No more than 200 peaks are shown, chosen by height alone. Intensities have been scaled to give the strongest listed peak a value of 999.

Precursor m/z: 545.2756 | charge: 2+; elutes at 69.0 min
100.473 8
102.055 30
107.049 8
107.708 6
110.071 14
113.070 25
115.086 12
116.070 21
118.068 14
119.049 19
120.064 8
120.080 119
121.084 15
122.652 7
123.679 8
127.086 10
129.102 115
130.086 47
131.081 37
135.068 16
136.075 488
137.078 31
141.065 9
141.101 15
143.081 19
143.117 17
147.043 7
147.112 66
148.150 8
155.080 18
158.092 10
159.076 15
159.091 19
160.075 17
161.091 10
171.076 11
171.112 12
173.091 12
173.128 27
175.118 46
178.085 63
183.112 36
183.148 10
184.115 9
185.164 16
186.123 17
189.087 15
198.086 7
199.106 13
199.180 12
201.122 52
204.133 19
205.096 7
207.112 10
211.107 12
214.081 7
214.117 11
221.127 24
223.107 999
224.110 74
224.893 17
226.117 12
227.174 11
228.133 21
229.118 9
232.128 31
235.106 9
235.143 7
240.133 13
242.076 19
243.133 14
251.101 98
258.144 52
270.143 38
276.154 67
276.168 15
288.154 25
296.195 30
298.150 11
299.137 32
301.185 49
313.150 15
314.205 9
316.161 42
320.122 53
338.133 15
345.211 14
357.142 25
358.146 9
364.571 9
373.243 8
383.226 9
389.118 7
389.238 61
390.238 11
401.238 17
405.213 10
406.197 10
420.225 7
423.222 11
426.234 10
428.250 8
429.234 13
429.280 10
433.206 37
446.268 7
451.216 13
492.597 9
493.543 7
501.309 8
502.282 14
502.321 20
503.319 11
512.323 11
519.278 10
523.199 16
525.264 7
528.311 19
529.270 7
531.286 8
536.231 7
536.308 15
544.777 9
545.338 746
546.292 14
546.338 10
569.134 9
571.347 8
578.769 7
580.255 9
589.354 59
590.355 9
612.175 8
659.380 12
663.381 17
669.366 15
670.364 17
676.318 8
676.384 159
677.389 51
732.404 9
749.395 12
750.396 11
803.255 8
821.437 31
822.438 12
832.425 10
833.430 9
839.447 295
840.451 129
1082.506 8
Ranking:
#1 SYYSSLLEK	99%
Modifications: none
Molecular formula: C50H76N10O17
Precursor mass error: -2.1 ppm
Explained intensity: 58%
Bonds covered: 7 of 8
Measured neutral mass: 1088.537 Da
Order not shown by the fragments: S1-Y2
Identified fragments:
m/z 102.055: immonium E
m/z 129.102: y1-H2O
m/z 130.086: y1-NH3
m/z 136.075: immonium Y
m/z 137.078: immonium Y iso1
m/z 147.112: y1
m/z 173.128: int(SL-CO)
m/z 183.112: int(SL-H2O)
m/z 184.115: int(SL-H2O) iso1
m/z 199.180: int(LL-CO)
m/z 201.122: int(SL)
m/z 223.107: a2
m/z 224.110: a2 iso1
m/z 227.174: int(LL)
m/z 243.133: int(LE)
m/z 251.101: b2
m/z 258.144: y2-H2O
m/z 270.143: int(SSL-H2O)
m/z 276.154: y2
m/z 288.154: int(SSL)
m/z 296.195: int(SLL-H2O)
m/z 314.205: int(SLL)
m/z 320.122: int(YSS-H2O)
m/z 338.133: int(YSS)
m/z 389.238: y3
m/z 390.238: y3 iso1
m/z 401.238: int(SSLL)
m/z 420.225: y7++
m/z 451.216: int(YSSL)
m/z 502.321: y4
m/z 571.347: y5-H2O
m/z 589.354: y5
m/z 590.355: y5 iso1
m/z 676.384: y6
m/z 677.389: y6 iso1
m/z 821.437: y7-H2O
m/z 822.438: y7-H2O iso1
m/z 839.447: y7
m/z 840.451: y7 iso1

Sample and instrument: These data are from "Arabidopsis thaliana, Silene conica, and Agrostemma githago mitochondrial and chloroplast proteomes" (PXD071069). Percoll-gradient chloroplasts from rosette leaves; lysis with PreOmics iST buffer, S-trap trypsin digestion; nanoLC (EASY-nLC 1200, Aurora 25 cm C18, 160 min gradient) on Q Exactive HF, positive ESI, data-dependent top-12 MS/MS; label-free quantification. Recorded for this sample: organism: Arabidopsis thaliana; strain: Col-0; material: purified chloroplasts from rosette leaves; time: about 9 weeks after sowing; medium: potting mix, short day (10 h light); extract: PreOmics iST lysis, S-trap tryptic digest. The enzyme used for digestion was trypsin. For these measurements the instrument was Q Exactive HF and fragmentation was done by HCD.